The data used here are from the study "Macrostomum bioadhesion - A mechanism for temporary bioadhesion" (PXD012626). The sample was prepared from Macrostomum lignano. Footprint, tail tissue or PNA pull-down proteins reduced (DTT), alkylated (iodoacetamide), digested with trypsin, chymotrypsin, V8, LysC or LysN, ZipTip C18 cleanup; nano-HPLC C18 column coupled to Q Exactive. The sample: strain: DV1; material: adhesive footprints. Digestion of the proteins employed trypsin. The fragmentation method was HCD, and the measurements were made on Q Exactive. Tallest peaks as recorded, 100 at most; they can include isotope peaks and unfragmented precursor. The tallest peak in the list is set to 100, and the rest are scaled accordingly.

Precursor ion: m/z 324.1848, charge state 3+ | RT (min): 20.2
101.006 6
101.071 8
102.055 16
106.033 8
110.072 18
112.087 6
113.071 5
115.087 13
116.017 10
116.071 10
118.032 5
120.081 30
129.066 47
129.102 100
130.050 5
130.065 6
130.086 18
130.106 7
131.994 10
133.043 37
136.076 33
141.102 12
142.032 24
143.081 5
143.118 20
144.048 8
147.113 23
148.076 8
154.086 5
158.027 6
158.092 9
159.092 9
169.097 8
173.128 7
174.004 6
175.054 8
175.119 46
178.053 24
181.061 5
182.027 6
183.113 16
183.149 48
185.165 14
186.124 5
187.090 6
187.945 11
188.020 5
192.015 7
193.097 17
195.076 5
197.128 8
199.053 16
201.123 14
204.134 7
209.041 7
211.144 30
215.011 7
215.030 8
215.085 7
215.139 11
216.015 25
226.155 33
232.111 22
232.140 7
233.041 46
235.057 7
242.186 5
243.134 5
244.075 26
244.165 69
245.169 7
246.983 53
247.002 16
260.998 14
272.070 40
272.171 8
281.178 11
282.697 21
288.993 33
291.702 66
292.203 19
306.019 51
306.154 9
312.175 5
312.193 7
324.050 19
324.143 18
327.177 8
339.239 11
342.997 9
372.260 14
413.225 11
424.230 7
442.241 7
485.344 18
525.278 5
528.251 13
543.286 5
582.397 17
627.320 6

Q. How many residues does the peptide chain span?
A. Residue count: 8.

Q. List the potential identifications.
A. EC(+57.02)VPLKPK, confident

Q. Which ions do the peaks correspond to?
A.
  102.06 a1
  129.10 y1-H2O
  130.09 y1-NH3
  133.04 imm(C(cam))
  147.11 y1
  226.16 y2-H2O
  244.17 y2
  245.17 y2 iso1
  272.07 b2-H2O
  291.70 y5 2+
  292.20 y5 2+ iso1
  372.26 y3
  485.34 y4
  582.40 y5

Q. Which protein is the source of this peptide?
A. VWFA domain-containing protein (A0A1I8FZQ7), residues 356 to 363; it is shared, with other genes numbering 7.

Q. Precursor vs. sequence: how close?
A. Error in ppm: +0.9 (calculated m/z 324.1845).

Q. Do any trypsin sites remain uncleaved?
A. The peptide contains none.